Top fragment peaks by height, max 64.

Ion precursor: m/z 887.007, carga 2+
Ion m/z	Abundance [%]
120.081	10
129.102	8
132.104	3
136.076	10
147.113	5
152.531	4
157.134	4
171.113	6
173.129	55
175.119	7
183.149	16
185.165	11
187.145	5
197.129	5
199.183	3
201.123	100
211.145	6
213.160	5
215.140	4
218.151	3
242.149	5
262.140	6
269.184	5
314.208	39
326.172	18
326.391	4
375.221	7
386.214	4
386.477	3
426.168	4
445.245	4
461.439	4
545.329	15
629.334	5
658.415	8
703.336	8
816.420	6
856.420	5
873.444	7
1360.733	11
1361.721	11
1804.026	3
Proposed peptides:
#1 TVLVPIDFTELGLLDK | 99%
Mods: none; Elemental formula: C83H137N17O25; Monoisotopic mass: 1771.9972 Da; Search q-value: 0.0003; Protein match: Universal stress protein F (uspF, B4EVN0); Residues: 4-19; Stretches of unproven order: T1-V2, P5-E10, G12-L13
Interpreted peaks: 201.123 b2 | 173.129 a2 | 314.208 b3 | 326.172 PID internal | 183.149 PI-CO internal | 545.329 y5 | 185.165 VL-CO internal | 1360.733 y12 | 120.081 F immonium | 129.102 y1-H2O | 658.415 y6 | 375.221 y3 | 262.140 y2 | 211.145 PI internal | 171.113 LG internal | 147.113 y1 | 197.129 VP internal | 213.160 VL internal

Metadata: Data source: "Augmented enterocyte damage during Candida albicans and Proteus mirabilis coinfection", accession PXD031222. Species listed for the study: Candida albicans and Proteus mirabilis HI4320. Sample conditions: strain: HI4320; medium: KBM cell culture medium; treatment: none (unconditioned medium); time: 5 h. Protease used: trypsin. The data come from Q Exactive HF.